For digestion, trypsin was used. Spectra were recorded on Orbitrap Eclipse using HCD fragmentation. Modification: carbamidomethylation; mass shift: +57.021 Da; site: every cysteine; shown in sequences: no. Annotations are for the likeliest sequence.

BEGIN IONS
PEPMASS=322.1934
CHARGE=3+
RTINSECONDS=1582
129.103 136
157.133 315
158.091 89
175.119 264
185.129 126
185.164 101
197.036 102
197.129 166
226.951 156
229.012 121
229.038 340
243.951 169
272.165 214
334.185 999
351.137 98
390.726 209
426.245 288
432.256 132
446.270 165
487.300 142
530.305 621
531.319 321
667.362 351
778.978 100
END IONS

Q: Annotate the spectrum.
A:
| m/z | ion |
|---|---|
| 175.119 | y1 |
| 530.305 | y4 |
| 667.362 | y5 |
| 334.185 | y5++ |
| 390.726 | y6++ |
| 426.245 | y7++ |
| 185.129 | b2 |
| 158.091 | y1-NH3 |
| 157.133 | a2 |

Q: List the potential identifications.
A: LALHNQIR, probability 99%

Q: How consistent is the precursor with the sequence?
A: The calculated m/z is 322.1944, so the error is -3.1 ppm.

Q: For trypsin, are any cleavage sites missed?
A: Zero.

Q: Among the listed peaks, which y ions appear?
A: y1, y4, y5, y6 and y7.

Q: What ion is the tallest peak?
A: The ion y5++ gives the peak at m/z 334.185; it corresponds to the last 5 residues (HNQIR), charge 2+.